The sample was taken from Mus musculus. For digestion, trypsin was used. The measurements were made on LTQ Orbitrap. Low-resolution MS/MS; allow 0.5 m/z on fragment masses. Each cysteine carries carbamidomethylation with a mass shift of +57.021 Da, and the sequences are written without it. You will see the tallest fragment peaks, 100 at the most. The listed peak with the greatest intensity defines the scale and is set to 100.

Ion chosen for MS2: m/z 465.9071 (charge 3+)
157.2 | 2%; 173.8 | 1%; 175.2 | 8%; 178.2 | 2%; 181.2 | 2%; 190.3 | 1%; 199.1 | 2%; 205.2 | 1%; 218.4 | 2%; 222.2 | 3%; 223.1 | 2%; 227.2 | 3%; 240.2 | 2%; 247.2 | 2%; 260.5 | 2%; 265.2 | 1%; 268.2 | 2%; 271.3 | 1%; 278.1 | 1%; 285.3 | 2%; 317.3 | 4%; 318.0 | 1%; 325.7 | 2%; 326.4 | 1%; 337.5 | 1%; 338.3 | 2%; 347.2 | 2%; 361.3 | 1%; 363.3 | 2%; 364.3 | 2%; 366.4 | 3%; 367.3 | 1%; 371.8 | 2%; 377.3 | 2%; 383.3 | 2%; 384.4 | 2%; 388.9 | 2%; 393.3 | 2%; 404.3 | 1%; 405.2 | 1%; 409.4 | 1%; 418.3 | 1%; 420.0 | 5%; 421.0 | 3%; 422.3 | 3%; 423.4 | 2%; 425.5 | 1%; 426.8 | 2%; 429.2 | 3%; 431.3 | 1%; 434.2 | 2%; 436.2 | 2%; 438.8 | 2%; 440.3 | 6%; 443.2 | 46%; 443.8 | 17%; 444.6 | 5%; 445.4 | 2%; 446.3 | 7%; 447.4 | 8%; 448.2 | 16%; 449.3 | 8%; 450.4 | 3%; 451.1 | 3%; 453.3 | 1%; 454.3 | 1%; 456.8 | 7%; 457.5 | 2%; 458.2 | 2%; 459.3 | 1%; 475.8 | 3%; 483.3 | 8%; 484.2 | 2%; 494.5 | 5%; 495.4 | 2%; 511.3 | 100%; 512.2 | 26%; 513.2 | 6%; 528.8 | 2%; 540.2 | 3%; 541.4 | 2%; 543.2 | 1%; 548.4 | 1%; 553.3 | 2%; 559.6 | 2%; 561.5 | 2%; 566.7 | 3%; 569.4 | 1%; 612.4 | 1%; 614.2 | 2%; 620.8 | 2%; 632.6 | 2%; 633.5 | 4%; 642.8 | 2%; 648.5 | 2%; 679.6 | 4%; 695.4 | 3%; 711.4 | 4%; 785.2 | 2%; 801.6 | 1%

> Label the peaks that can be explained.
- 511.3: b4
- 443.2: y8++
- 512.2: b4 isotope
- 483.3: a4
- 175.2: y1
- 446.3: y4
- 317.3: y3
- 285.3: b2

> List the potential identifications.
#1 RQPEPRADEAAR: very strong

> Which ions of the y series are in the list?
y1, y3, y4 and y8.

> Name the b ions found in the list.
b2 and b4.